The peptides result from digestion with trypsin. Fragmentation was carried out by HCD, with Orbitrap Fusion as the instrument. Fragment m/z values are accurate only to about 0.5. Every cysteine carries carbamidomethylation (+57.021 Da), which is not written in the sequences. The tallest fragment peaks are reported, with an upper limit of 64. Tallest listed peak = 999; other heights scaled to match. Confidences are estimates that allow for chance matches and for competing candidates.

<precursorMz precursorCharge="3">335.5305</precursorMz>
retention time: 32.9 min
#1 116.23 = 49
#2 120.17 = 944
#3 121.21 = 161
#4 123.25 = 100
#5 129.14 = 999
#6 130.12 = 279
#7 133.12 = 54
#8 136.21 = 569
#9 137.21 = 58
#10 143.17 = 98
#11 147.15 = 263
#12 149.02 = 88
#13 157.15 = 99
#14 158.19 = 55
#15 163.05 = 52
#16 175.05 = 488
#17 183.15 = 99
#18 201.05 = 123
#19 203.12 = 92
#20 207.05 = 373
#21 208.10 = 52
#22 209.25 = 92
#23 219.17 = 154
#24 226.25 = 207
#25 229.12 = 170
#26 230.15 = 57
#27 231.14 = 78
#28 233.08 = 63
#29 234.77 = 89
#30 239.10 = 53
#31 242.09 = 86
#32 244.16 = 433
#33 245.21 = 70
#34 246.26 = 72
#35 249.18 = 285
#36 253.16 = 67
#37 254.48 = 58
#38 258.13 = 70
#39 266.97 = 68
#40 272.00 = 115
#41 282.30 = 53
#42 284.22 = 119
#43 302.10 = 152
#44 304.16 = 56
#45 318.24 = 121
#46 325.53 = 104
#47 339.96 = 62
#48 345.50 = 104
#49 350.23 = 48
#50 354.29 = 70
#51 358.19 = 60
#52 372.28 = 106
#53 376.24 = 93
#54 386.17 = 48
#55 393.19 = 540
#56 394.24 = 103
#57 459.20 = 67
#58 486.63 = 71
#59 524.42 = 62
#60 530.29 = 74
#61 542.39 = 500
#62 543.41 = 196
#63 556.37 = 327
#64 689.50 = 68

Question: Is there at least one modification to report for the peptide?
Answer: The answer is no.

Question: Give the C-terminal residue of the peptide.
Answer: It is lysine (K).

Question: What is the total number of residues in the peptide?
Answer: Its length is 9 residues.

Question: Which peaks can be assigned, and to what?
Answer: {"y1 +K": 147.15, "y2 +P": 244.16, "y3 +K": 372.28, "y5 +GL": 542.39, "y5^2+": 272.00, "y6 +F": 689.50, "y6^2+": 345.50, "b2 +LD": 229.12, "y1-18": 129.14, "y3-18": 354.29, "a2": 201.05, "F immonium": 120.17, "y5 isotope": 543.41}

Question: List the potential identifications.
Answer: LDSFGLKPK
ID confidence: confident, 99%
Could also be: none found